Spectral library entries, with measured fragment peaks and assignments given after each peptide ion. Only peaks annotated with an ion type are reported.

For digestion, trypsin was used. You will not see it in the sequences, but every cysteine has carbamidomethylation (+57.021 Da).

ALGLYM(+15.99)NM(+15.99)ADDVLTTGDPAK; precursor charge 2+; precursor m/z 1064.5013
136.076,1805 Imm-Y
147.113,1114 y1
157.133,1295 a2
169.097,438 internal PA
185.129,1359 b2
218.149,450 y2
242.149,6445 b3
262.086,487 internal M(+15.99)N
297.192,385 y3-H2O
311.106,1257 internal YM(+15.99)
315.202,9999 y3
327.238,3789 a4
334.175,1526 internal GLY
355.234,1605 b4
425.148,889 internal YM(+15.99)N
430.230,587 y4
481.209,516 internal GLYM(+15.99)
487.250,3466 y5
490.301,1509 a5
518.298,589 b5
588.297,4548 y6
601.334,1255 b6-CH4SO
665.330,349 b6
689.345,6259 y7
762.351,407 b7-NH3
802.429,4755 y8
805.852,1064 y15^2
855.386,1274 y16-CH4SO^2
878.874,396 y16-NH3^2
887.386,1028 y16^2
901.497,2270 y9
909.375,358 b8-NH3
1016.522,2798 y10
1032.501,979 precursor-CH4SO^2
1131.550,3474 y11
1202.586,6327 y12
1227.506,463 b11
1285.622,1300 y13-CH4SO
1349.625,1741 y13
1399.669,2267 y14-CH4SO
1463.664,3791 y14
1546.701,2898 y15-CH4SO
1610.706,2057 y15
1709.759,490 y16-CH4SO
Confidence: high, 99%

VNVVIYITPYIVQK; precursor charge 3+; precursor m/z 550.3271
101.071,836 Imm-Q
129.102,4914 y1-H2O
130.086,1516 y1-NH3
136.075,6546 Imm-Y
147.112,3574 y1
186.123,1407 a2
214.118,5392 b2
257.160,1416 y2-H2O
258.144,2471 y2-NH3
275.171,2286 y2
312.227,1007 internal VVI
313.186,5256 b3
374.205,1640 internal PYI
374.224,1937 y6^2
374.242,1134 y3
376.221,961 internal VIY
378.202,546 internal YIT
384.260,561 a4
412.254,3260 b4
426.270,3097 internal NVVI
473.272,3037 internal PYIV
475.254,952 internal YITP
487.323,2506 y4
525.339,2517 b5
601.334,843 internal PYIVQ
650.386,2370 y5
671.371,1027 b6-NH3
688.398,2256 b6
747.437,9999 y6
848.485,2251 y7
Confidence: high, 99%

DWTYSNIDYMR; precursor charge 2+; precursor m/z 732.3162
136.075,3908 Imm-Y
158.092,692 y1-NH3
159.091,1531 Imm-W
175.118,3833 y1
200.139,840 internal NI-CO
201.123,1354 internal ID-CO
228.134,856 internal NI
229.117,824 internal ID
237.123,2646 internal TY-CO
247.108,624 internal TY-H2O
265.117,784 internal TY
274.118,9999 a2
284.102,2856 b2-H2O
302.113,6074 b2
306.158,1182 y2
385.149,2376 b3-H2O
403.160,2026 b3
469.221,4877 y3
572.757,842 y9-H2O^2
584.247,3755 y4
697.332,1522 y5
794.350,336 y6-NH3
811.373,3195 y6
881.387,722 y7-NH3
898.405,9965 y7
1061.468,8232 y8
1144.502,615 y9-H2O
1162.515,8739 y9
Confidence: high, 99%

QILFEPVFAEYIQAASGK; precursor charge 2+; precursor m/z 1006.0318
120.081,4184 Imm-F
129.102,1620 y1-H2O
130.086,305 y1-NH3
136.076,1737 Imm-Y
147.113,1299 y1
169.133,1767 internal PV-CO
197.128,3303 internal PV
199.181,461 internal IL-CO
200.103,314 internal QA
204.133,381 y2
214.155,7768 a2
224.139,2201 b2-H2O
225.122,428 b2-NH3
227.175,535 internal IL
233.164,1731 internal LF-CO
242.150,6674 b2
261.160,1994 internal LF
277.117,2373 internal FE
291.166,1433 y3
326.171,478 internal EPV
337.223,2524 b3-H2O
338.207,3330 b3-NH3
344.195,658 y4-H2O
348.153,355 internal FAE
355.234,4514 b3
362.203,1209 y4
390.202,1138 internal LFE
415.231,415 y5-H2O
433.240,1472 y5
474.307,417 a4
485.275,417 b4-NH3
502.300,1357 b4
544.273,1992 y6-NH3
561.298,2025 y6
613.331,2242 b5-H2O
631.343,609 b5
674.384,1064 y7
707.339,1615 internal PVFAEY
820.420,464 y8-NH3
837.447,1782 y8
948.477,1075 y9-H2O
966.486,1472 y9
997.024,1308 precursor-H2O^2
1019.516,596 y10-H2O
1037.520,2536 y10
1184.587,1703 y11
1380.715,9999 y13
1509.751,1772 y14
1656.822,1996 y15
1769.892,482 y16
Confidence: high, 99%